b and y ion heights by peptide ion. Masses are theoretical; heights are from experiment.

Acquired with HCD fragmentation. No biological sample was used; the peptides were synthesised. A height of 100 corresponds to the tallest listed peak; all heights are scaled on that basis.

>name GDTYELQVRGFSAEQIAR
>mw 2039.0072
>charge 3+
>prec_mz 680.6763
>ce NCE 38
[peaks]
173.056 = 9 b2+
175.119 = 32 y1+
246.156 = 3 y2+
274.103 = 13 b3+
359.240 = 4 y3+
487.299 = 17 y4+
567.804 = 7 y10++
616.341 = 7 y5+
617.339 = 20 y11++
681.368 = 44 y12++
687.378 = 10 y6+
737.910 = 77 y13++
774.410 = 19 y7+
802.431 = 100 y14++
883.963 = 42 y15++
921.479 = 6 y8+
934.487 = 14 y16++
978.500 = 31 y9+
//

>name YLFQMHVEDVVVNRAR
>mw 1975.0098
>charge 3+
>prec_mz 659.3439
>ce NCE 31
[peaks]
175.119 = 6 y1+
277.155 = 26 b2+
308.188 = 1 y5++
407.256 = 17 y7++
424.223 = 4 b3+
464.770 = 3 y8++
529.291 = 7 y9++
552.282 = 3 b4+
578.825 = 19 y10++
615.369 = 1 y5+
647.355 = 49 y11++
683.322 = 1 b5+
712.875 = 58 y12++
776.904 = 37 y13++
813.505 = 8 y7+
820.381 = 1 b6+
850.438 = 100 y14++
906.981 = 10 y15++
928.532 = 1 y8+
1057.575 = 1 y9+
1156.643 = 1 y10+
1163.519 = 3 b9+
//

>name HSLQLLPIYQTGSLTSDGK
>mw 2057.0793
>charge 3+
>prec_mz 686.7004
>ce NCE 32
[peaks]
147.113 = 17 y1+
204.134 = 15 y2+
290.166 = 10 b5++
319.161 = 7 y3+
338.182 = 7 b3+
346.708 = 10 b6++
395.235 = 25 b7++
406.193 = 16 y4+
451.777 = 5 b8++
466.241 = 5 b4+
507.241 = 21 y5+
579.325 = 31 b5+
620.325 = 12 y6+
683.846 = 7 y13++
692.409 = 100 b6+
707.357 = 13 y7+
764.378 = 47 y8+
789.462 = 11 b7+
865.426 = 63 y9+
902.546 = 43 b8+
993.485 = 16 y10+
1065.609 = 7 b9+
1156.548 = 20 y11+
//

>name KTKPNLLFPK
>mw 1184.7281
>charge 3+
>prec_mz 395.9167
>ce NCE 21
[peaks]
147.113 = 23 y1+
230.150 = 24 b2+
244.166 = 43 y2+
252.663 = 4 y4++
285.174 = 1 b5++
309.205 = 3 y5++
341.716 = 5 b6++
358.245 = 2 b3+
391.234 = 37 y3+
398.258 = 13 b7++
414.753 = 14 y7++
471.792 = 26 b8++
478.800 = 13 y8++
504.318 = 28 y4+
520.319 = 12 b9++
529.324 = 100 y9++
569.341 = 2 b5+
617.402 = 8 y5+
682.425 = 2 b6+
731.445 = 2 y6+
795.509 = 3 b7+
828.498 = 38 y7+
942.577 = 4 b8+
//

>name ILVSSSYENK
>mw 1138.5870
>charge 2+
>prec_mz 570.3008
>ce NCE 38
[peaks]
147.113 = 38 y1+
227.175 = 100 b2+
261.156 = 50 y2+
326.244 = 4 b3+
390.198 = 21 y3+
553.262 = 23 y4+
640.294 = 18 y5+
727.326 = 19 y6+
814.358 = 62 y7+
913.426 = 53 y8+
1026.510 = 13 y9+
//

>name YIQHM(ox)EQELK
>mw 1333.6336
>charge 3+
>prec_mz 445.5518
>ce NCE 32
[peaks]
147.113 = 81 y1+
260.197 = 100 y2+
271.640 = 2 b4++
277.155 = 18 b2+
345.157 = 2 b5++
389.239 = 12 y3+
405.213 = 3 b3+
409.679 = 3 b6++
465.721 = 65 y7++
473.708 = 2 b7++
517.298 = 20 y4+
529.750 = 10 y8++
586.292 = 38 y9++
646.341 = 34 y5+
689.308 = 5 b5+
793.376 = 44 y6+
818.350 = 4 b6+
930.435 = 33 y7+
946.409 = 3 b7+
1058.494 = 1 y8+
1075.451 = 1 b8+
//

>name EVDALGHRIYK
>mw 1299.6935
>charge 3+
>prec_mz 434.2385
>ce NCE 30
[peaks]
147.113 = 17 y1+
229.118 = 3 b2+
310.176 = 11 y2+
358.714 = 10 y5++
387.224 = 52 y6++
443.767 = 50 y7++
479.285 = 46 y8++
536.799 = 100 y9++
577.801 = 2 b10++
579.361 = 6 y4+
586.333 = 5 y10++
716.420 = 8 y5+
773.442 = 27 y6+
886.526 = 5 y7+
//

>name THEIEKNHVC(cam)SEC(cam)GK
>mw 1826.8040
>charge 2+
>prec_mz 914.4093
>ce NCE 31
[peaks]
239.114 = 100 b2+
364.165 = 57 y3+
368.156 = 96 b3+
481.241 = 31 b4+
610.283 = 30 b5+
732.830 = 27 b12++
740.270 = 79 y6+
795.356 = 64 y13++
839.339 = 23 y7+
863.885 = 27 y14++
976.398 = 24 y8+
989.480 = 24 b8+
1088.548 = 39 b9+
1218.535 = 53 y10+
1460.662 = 36 y12+
1464.654 = 21 b12+
//

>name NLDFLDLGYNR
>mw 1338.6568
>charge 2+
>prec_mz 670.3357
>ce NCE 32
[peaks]
175.119 = 12 y1+
228.134 = 67 b2+
289.162 = 6 y2+
343.161 = 36 b3+
452.225 = 7 y3+
490.230 = 10 b4+
499.259 = 2 y8++
509.247 = 38 y4+
622.331 = 60 y5+
718.341 = 2 b6+
737.358 = 66 y6+
850.442 = 48 y7+
997.510 = 52 y8+
1112.537 = 100 y9+
1225.621 = 1 y10+
//

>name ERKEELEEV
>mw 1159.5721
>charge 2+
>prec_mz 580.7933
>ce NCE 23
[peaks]
118.086 = 5 y1+
247.129 = 15 y2+
376.171 = 6 y3+
393.211 = 3 b6++
457.733 = 26 b7++
489.255 = 4 y4+
516.272 = 15 y8++
522.254 = 100 b8++
543.289 = 4 b4+
672.331 = 10 b5+
785.415 = 19 b6+
914.458 = 51 b7+
1043.500 = 7 b8+
//

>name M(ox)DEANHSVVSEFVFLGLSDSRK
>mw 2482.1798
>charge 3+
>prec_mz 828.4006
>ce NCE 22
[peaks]
147.113 = 33 y1+
390.246 = 24 y3+
438.251 = 30 y8++
511.785 = 30 y9++
592.305 = 38 y5+
608.251 = 36 b11++
681.785 = 44 b12++
731.319 = 55 b13++
762.410 = 100 y7+
861.396 = 28 b15++
875.495 = 49 y8+
885.475 = 36 y16++
954.005 = 25 y17++
1022.563 = 38 y9+
1046.545 = 21 y19++
//